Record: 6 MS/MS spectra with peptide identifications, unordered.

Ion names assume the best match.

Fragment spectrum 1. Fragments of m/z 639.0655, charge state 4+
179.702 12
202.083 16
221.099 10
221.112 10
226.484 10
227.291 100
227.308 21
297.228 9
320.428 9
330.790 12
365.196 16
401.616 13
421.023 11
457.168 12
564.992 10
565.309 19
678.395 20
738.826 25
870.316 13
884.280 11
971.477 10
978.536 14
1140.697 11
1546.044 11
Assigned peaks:
y9: 971.477
y13++: 738.826
b3: 365.196
b5: 565.309
b6: 678.395
b9: 978.536
Suggested sequence: LNHLSLVSNVC[Methylthio]NELETHLGSAEK
Certainty: 90%
Alternatives: -

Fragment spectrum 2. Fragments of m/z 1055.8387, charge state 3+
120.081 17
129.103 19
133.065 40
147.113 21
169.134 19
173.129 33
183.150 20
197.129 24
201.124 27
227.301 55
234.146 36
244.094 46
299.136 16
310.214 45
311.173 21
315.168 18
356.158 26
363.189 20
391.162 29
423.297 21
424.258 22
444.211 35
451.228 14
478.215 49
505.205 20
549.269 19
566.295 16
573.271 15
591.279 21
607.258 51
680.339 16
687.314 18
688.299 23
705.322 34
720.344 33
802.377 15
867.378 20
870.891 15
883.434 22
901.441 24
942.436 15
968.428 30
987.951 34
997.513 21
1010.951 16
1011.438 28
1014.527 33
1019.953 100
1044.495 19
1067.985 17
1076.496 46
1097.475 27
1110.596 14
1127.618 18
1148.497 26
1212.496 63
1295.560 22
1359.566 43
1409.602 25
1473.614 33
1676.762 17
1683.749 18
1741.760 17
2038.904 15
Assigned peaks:
y1: 147.113
y2: 234.146
y3: 363.189
y4: 478.215
y5: 607.258
y6: 720.344
y7: 867.378
y8: 968.428
y9: 1097.475
y10: 1212.496
y11: 1359.566
y12: 1473.614
y14: 1683.749
y15++: 870.891
y18: 2038.904
y18++: 1019.953
y19++: 1076.496
b2: 201.124
b3: 315.168
b4: 444.211
b5: 591.279
b6: 705.322
b7: 802.377
b8: 901.441
b9: 1014.527
b10: 1127.618
y1-H2O: 129.103
y10-CH4SO: 1148.497
y15-CH4SO: 1676.762
y18-CH4SO++: 987.951
y18-H2O++: 1010.951
y18-NH3++: 1011.438
y19-CH4SO++: 1044.495
y19-NH3++: 1067.985
b5-H2O: 573.271
b6-H2O: 687.314
b6-NH3: 688.299
b8-H2O: 883.434
b9-NH3: 997.513
b10-NH3: 1110.596
a2: 173.129
PV-CO internal: 169.134
PV internal: 197.129
NE internal: 244.094
PSN internal: 299.136
PVI internal: 310.214
NPV internal: 311.173
PSNG internal: 356.158
NEF internal: 391.162
PVII internal: 423.297
NPVI internal: 424.258
NEFN internal: 505.205
PSNGPL internal: 566.295
immonium F: 120.081
Suggested sequence: TVNEFNPVIIPSNGPLNFDETM[Oxidation]IEDESK
Certainty: 99%
Alternatives: -

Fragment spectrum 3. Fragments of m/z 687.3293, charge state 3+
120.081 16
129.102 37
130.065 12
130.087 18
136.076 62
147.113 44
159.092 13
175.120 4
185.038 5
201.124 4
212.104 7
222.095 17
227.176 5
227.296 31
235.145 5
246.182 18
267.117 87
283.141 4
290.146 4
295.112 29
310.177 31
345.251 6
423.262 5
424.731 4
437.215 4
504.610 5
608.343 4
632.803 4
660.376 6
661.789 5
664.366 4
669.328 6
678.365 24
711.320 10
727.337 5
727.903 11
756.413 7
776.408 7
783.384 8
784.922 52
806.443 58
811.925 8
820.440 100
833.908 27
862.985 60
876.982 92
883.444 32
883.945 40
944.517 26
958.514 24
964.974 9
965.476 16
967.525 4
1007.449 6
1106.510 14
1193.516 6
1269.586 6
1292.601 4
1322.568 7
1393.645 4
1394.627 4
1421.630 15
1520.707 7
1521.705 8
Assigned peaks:
y1: 147.113
y2: 246.182
y3: 345.251
y5: 660.376
y10++: 669.328
y12++: 783.384
y13++: 833.908
y14++: 883.444
y15++: 964.974
b2: 295.112
y1-H2O: 129.102
y1-NH3: 130.087
a2: 267.117
immonium Y: 136.076
immonium W: 159.092
y14++ 13C: 883.945
y15++ 13C: 965.476
Suggested sequence: MYVTLDRYENDWEVVK
Certainty: 99%
Alternatives: -

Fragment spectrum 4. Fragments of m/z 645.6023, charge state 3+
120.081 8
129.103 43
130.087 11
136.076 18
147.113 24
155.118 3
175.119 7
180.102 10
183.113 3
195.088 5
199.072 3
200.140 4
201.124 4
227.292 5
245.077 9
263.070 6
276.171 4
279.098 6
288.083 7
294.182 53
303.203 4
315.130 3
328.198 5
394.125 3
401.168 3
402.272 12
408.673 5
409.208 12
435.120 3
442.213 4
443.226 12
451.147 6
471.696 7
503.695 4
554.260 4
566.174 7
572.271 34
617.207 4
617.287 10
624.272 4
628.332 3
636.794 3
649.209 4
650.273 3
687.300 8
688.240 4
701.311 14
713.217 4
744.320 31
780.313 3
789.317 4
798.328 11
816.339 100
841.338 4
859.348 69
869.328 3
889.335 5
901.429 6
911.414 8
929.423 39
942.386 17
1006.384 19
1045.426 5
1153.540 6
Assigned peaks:
y1: 147.113
y2: 294.182
y3: 409.208
y5: 687.300
y6: 744.320
y7: 859.348
y8: 1006.384
y8++: 503.695
b2: 200.140
b4: 328.198
b5: 443.226
b6: 572.271
b7: 701.311
b8: 816.339
b8++: 408.673
b9: 929.423
y1-H2O: 129.103
y1-NH3: 130.087
y2-H2O: 276.171
y7-H2O: 841.338
y8-CH4SO: 942.386
y8-CH4SO++: 471.696
b2-NH3: 183.113
b3-H2O++: 120.081
b6-H2O: 554.260
b8-H2O: 798.328
b9-H2O: 911.414
a9: 901.429
precursor-CH4SO+++: 624.272
DE internal: 245.077
M[Oxidation]D internal: 263.070
DY internal: 279.098
DGD internal: 288.083
AGAD internal: 315.130
DYD internal: 394.125
M[Oxidation]DGD internal: 435.120
DGDY internal: 451.147
immonium Y: 136.076
Suggested sequence: KAGADEEDLM[Oxidation]DGDYDFK
Certainty: 99%
Alternatives: -

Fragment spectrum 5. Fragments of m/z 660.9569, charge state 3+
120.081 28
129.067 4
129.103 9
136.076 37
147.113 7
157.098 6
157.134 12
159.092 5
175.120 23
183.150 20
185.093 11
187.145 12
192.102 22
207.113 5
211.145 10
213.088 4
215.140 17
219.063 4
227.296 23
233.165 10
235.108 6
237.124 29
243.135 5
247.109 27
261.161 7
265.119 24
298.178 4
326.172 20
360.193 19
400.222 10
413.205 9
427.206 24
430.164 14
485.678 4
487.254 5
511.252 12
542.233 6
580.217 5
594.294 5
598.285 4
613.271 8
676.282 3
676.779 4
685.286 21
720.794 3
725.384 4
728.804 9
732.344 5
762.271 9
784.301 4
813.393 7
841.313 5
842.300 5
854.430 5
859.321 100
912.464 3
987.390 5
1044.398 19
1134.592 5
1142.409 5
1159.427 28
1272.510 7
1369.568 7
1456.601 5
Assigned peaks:
y1: 175.120
y3: 427.206
y4: 542.233
y5: 613.271
y6: 762.271
y7: 859.321
y7++: 430.164
y8: 987.390
y9: 1044.398
y10: 1159.427
y10++: 580.217
y11: 1272.510
y12: 1369.568
y12++: 685.286
y13: 1456.601
y13++: 728.804
b2: 265.119
y7-H2O: 841.313
y7-NH3: 842.300
y8-NH3++: 485.678
y10-NH3: 1142.409
y12-H2O++: 676.282
y12-NH3++: 676.779
b2-H2O: 247.109
b3-H2O: 360.193
b5-H2O: 594.294
a2: 237.124
SP-CO internal: 157.098
PL-CO internal: 183.150
SP internal: 185.093
TI-CO internal: 187.145
FS-CO internal: 207.113
PL internal: 211.145
TI internal: 215.140
IF-CO internal: 233.165
FS internal: 235.108
IF internal: 261.161
SPL internal: 298.178
PLD internal: 326.172
SPLD internal: 413.205
PLDGQ internal: 511.252
immonium F: 120.081
immonium Y: 136.076
Suggested sequence: YTIFSPLDGQPC[Methylthio]ADHDR
Certainty: 99%
Alternatives: -

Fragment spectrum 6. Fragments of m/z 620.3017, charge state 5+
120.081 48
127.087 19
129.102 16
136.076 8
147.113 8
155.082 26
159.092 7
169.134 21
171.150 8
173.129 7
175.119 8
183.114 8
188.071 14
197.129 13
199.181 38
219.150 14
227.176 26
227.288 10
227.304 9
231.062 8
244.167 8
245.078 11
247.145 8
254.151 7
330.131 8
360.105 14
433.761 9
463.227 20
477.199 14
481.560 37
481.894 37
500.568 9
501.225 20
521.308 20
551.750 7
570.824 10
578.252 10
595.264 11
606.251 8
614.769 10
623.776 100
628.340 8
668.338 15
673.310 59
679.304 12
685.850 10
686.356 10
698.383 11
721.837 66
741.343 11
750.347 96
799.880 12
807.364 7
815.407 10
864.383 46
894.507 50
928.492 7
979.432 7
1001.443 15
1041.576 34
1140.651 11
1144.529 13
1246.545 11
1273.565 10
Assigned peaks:
y1: 175.119
y4: 463.227
y5: 578.252
y6: 679.304
y7: 807.364
y8: 864.383
y9: 1001.443
y9++: 501.225
y10++: 551.750
y11++: 595.264
y12: 1246.545
y12++: 623.776
y13++: 673.310
y14++: 721.837
y14+++: 481.560
y15++: 750.347
y15+++: 500.568
y16++: 799.880
y19++: 979.432
b2: 227.176
b6: 698.383
b8: 894.507
b9: 1041.576
b10: 1140.651
b10++: 570.824
b11++: 628.340
b12++: 685.850
y12-H2O++: 614.769
y15-H2O++: 741.343
a2: 199.181
GP-CO internal: 127.087
GP internal: 155.082
PV-CO internal: 169.134
PV internal: 197.129
VF-CO internal: 219.150
DD internal: 231.062
DE internal: 245.078
VF internal: 247.145
VGP internal: 254.151
VDD internal: 330.131
DDE internal: 360.105
FVDD internal: 477.199
immonium F: 120.081
y14+++ 13C: 481.894
b12++ 13C: 686.356
Suggested sequence: LLAERDPVFVDDEVGPVGSTHGQTDSSNR
Certainty: 99%
Alternatives: -

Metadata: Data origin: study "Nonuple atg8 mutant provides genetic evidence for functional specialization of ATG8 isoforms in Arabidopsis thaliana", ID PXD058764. In terms of species, the sample is from Arabidopsis thaliana. Sample details: strain: Col-0; material: seedlings, 7-day-old; extract: streptavidin pull-down of biotinylated proteins, on-bead trypsin digest. The digest was prepared with trypsin. Peptides were fragmented with HCD and the spectra were recorded on Orbitrap Exploris 480.